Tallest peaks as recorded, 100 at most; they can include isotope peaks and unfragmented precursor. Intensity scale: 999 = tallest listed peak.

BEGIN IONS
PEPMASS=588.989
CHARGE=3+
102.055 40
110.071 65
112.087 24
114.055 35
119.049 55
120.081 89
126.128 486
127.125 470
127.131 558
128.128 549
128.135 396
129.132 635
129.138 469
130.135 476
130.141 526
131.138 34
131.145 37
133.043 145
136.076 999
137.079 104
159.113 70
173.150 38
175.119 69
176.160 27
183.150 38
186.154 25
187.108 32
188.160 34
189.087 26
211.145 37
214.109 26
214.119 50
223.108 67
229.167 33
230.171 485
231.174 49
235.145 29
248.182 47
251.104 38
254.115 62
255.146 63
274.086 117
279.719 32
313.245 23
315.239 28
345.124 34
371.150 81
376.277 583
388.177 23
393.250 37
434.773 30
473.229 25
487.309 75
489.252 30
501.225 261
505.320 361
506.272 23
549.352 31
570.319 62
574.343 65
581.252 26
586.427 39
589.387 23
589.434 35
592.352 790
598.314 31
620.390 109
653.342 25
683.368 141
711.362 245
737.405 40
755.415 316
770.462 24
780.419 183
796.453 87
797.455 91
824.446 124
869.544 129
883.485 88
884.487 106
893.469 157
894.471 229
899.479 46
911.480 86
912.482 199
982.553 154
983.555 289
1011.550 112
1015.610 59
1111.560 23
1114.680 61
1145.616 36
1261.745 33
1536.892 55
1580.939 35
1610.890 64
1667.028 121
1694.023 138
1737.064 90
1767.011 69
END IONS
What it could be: {"[+42.0106]-AC[+57.0215]ARPLISVYSEK[+229.1629]": "secure, 99%"}
Elemental formula: C75[13C]4H130N19[15N]O23S; Monoisotopic mass: 1763.9443 Da; From protein: Large ribosomal subunit protein uL4 (RPL4, P36578); Protein positions: 2-14; Order taken from the database: P5-L6
Peak assignments:
  376.277 y1
  505.320 y2
  592.352 y3
  755.415 y4
  114.055 b1
  274.086 b2
  345.124 b3
  501.225 b4
  711.362 b6
  824.446 b7
  911.480 b8
  487.309 y2-H2O
  574.343 y3-H2O
  737.405 y4-H2O
  581.252 b5-NH3
  893.469 b8-H2O
  473.229 a4
  683.368 a6
  796.453 a7
  883.485 a8
  159.113 internal SV-CO
  183.150 internal PL-CO
  187.108 internal SV
  211.145 internal PL
  223.108 internal YS-CO
  251.104 internal YS
  388.177 internal C[+57.0215]AR
  102.055 imm(E)
  112.087 imm(R-NH3)
  133.043 imm(C(cam))
  136.076 imm(Y)
  230.171 whole tag
  126.128 reporter ion
  127.125 reporter ion
  127.131 reporter ion
  128.128 reporter ion
  128.135 reporter ion
  129.132 reporter ion
  129.138 reporter ion
  130.135 reporter ion
  130.141 reporter ion
  131.138 reporter ion
  131.145 reporter ion
  137.079 imm(Y) M+1
  231.174 whole tag M+1

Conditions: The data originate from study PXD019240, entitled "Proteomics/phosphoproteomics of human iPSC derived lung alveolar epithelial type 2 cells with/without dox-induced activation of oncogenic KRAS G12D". Biological source: Homo sapiens. Recorded for this sample: strain: iPSC line with NKX2-1 GFP and SFTPC tdTomato reporters; material: iPSC-derived alveolar epithelial type 2 cells; genotype: doxycycline-inducible KRAS G12D in AAVS1; extract: whole proteome; tmt mix: doxycycline vs vehicle. The protein sample was treated with trypsin for digestion. Run on Q Exactive HF-X. Peaks come from MaxQuant's processed lists, in which most multiply charged fragments are given as 1+.